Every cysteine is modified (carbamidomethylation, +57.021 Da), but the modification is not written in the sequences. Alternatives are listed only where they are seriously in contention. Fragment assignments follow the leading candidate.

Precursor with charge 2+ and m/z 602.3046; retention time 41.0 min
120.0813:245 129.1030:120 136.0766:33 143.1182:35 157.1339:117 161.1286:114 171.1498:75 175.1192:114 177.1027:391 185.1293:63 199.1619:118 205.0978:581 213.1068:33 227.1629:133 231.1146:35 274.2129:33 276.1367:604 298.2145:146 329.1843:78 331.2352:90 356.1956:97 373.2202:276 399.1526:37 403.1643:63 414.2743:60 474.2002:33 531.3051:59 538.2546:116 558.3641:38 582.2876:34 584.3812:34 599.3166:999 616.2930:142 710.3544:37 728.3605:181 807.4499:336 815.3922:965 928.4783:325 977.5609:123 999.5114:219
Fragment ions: 175.1192 (y1+ +R), 373.2202 (y3+ +PT), 599.3166 (y5+ +PE), 728.3605 (y6+ +E), 815.3922 (y7+ +S), 928.4783 (y8+ +L), 999.5114 (y9+ +A), 205.0978 (b2+ +GF), 276.1367 (b3+ +A), 356.1956 (y3-NH3+), 582.2876 (y5-NH3+), 710.3544 (y6-H2O+), 177.1027 (a2+), 157.1339 (int(AL-CO)), 185.1293 (int(AL)), 120.0813 (immonium F)
Sequence: GFALSEPEPTR
P(correct): 0.99
Alternative assignments: none
Molecular formula: C53H82N14O18; Calculated monoisotopic mass: 1202.5932 Da; Source protein: GTPase HflX (hflX, Q57D27); Position in protein: 17-27; Species: Brucella abortus; Order taken from the database: G1-F2, P7-E8, P9-T10

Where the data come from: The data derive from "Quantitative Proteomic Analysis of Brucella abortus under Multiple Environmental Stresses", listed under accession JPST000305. The biological source of the sample is Brucella abortus. Experimental condition: strain: 104-M; material: cells. Digestion: trypsin. The instrument was Q Exactive.